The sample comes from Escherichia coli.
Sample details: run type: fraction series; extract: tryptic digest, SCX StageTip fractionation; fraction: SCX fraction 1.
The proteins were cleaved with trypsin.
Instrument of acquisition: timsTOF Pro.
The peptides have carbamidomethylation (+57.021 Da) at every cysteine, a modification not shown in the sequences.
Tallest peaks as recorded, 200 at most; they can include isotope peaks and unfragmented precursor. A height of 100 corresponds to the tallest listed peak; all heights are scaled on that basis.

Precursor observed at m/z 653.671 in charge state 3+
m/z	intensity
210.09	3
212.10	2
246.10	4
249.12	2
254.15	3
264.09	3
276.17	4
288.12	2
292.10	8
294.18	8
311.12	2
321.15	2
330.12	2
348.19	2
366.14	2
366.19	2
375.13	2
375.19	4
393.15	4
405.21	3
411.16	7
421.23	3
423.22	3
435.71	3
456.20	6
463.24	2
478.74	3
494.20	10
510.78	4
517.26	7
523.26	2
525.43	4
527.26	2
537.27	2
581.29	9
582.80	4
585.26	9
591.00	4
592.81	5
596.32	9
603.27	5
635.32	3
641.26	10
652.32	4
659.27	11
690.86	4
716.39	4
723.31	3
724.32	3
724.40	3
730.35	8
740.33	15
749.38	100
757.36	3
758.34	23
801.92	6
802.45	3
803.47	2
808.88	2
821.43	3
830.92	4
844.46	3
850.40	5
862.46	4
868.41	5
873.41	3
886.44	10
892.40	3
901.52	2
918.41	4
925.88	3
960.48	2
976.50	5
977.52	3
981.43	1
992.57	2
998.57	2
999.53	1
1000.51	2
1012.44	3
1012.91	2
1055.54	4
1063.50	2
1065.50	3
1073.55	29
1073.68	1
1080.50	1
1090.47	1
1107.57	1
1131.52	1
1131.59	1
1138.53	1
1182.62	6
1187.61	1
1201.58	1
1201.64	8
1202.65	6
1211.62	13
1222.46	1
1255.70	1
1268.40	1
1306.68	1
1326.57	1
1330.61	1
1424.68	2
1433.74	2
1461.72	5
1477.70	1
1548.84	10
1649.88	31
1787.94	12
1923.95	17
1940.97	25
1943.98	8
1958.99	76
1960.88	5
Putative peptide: GDHTTFVKPNIPATGEFK
Confidence: 99%
Alternative assignments: -
Cleavages seen: 13 of 17
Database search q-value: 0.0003
Source protein: Hydrogenase-2 large chain (hybC, P0ACE1)
Protein positions: 453-470
Organism: Escherichia coli
Order not fixed by the main ion series: G1-D2, P12-A13, T14-G15, F17-K18
Assignments: 212.10 int PN, 249.12 int TF, 276.17 y2-H2O, 288.12 int TGE, 292.10 b3-H2O, 294.18 y2, 348.19 int TFV, 366.19 y7-H2O++, 375.19 y7++, 393.15 b4-H2O, 405.21 y3-H2O, 411.16 b4, 423.22 y3, 494.20 b5-H2O, 537.27 y10++, 581.29 y5, 592.81 y11-NH3++, 596.32 y16+++, 603.27 int PATGEF, 641.26 b6-H2O, 659.27 b6, 724.40 y13++, 730.35 a7, 740.33 b7-H2O, 749.38 y7, 758.34 b7, 844.46 y8-H2O, 862.46 y8, 868.41 b8-H2O, 886.44 b8, 976.50 y9, 1055.54 y10-H2O, 1073.55 y10, 1080.50 b10-NH3, 1201.64 y11, 1202.65 y11 M+1, 1461.72 b14-H2O, 1548.84 y14, 1649.88 y15, 1958.99 precursor